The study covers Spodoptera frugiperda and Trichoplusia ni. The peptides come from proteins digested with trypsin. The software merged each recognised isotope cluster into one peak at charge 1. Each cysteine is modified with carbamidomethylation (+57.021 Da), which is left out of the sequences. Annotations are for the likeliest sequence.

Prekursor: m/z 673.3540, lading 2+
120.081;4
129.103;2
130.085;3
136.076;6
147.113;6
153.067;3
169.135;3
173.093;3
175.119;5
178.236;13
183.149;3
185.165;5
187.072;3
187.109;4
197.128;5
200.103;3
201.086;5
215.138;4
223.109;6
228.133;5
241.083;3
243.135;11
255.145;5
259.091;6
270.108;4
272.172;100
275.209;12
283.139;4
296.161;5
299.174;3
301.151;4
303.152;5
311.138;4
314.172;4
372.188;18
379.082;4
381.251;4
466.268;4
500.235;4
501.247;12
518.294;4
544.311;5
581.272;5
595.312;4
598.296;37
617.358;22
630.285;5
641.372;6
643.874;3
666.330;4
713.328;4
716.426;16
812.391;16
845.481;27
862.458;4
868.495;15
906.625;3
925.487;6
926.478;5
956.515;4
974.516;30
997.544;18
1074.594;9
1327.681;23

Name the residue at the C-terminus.
Lysine, symbol K.

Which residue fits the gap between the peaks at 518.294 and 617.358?
Observed 99.064, residue mass 99.068, matched to valine (V).

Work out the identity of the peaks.
147.113 (y(1) +K); 275.209 (y(2) +K); 518.294 (y(4) +QD); 617.358 (y(5) +V); 716.426 (y(6) +V); 845.481 (y(7) +E); 974.516 (y(8) +E); 544.311 (y(9)^2+ +L); 372.188 (b(3) +[-17.0265]-QFL); 630.285 (b(5) +EE); 129.103 (y(1)-18); 130.085 (y(1)-17); 956.515 (y(8)-18); 120.081 (imm F)

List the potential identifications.
[-17.0265]-QFLEEVVQDKK, high, 99%

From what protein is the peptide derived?
Large ribosomal subunit protein uL3m (LOC113493294, A0A7E5VFE7, Trichoplusia ni), residues 55 to 65.

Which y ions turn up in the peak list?
y1, y2, y4, y5, y6, y7, y8 and y9.

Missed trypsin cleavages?
1 missed: after K10.